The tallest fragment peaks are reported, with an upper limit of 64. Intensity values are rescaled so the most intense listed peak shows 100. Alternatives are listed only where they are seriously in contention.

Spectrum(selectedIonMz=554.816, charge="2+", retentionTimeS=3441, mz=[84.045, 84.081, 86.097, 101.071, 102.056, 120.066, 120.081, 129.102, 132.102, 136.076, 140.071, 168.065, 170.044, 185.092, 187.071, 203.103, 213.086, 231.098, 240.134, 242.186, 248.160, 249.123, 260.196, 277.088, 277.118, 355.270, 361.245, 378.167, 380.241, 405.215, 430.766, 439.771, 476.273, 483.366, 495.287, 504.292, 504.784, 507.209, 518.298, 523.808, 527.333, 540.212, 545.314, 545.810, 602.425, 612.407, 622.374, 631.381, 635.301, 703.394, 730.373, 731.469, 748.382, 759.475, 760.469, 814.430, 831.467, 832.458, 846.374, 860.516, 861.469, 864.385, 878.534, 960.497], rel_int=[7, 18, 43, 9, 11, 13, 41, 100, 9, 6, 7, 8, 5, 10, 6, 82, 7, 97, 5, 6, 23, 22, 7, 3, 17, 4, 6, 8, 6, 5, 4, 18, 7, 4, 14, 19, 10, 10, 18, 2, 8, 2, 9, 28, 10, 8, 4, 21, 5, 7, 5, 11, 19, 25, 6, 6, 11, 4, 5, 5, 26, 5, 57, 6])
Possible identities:
- TEFEKILKT (prob. 99%)
Modified residues: none
Monoisotopic mass: 1107.6176 Da
Matched intensity: 67%
Bonds covered: 8 of 8
Protein's organism: Homo sapiens
Measured neutral mass: 1107.617 Da
Assigned peaks: 231.10 (b2), 203.10 (a2), 878.53 (y7), 86.10 (imm L/I), 120.08 (imm F), 545.81 (precursor-H2O 2+), 861.47 (b7), 248.16 (y2), 249.12 (EF-CO internal), 504.29 (y8 2+), 748.38 (b6), 439.77 (y7 2+), 518.30 (FEKI internal), 84.08 (imm K-NH3), 277.12 (EF internal), 495.29 (b8 2+), 120.07 (y1), 102.06 (y1-H2O), 731.47 (y6), 507.21 (b4), 602.43 (y5), 378.17 (b3), 84.05 (imm E-H2O), 213.09 (b2-H2O), 242.19 (KI internal), 361.25 (y3), 635.30 (b5), 860.52 (y7-H2O), 405.22 (FEK internal), 730.37 (b6-H2O), 483.37 (KILK internal), 430.77 (y7-H2O 2+), 355.27 (KIL internal)

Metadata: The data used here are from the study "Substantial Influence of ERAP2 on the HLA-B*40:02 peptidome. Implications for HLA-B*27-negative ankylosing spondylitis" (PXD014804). The sample analysed here came from Homo sapiens. Sample conditions: strain: HMy2.C1R transfected with HLA-B*40:02; material: B lymphoblastoid cells; extract: HLA class I-bound peptides (W6/32 immunoaffinity, acid elution). Measurement was carried out with no protease digestion. Recorded with HCD fragmentation (instrument: Q Exactive).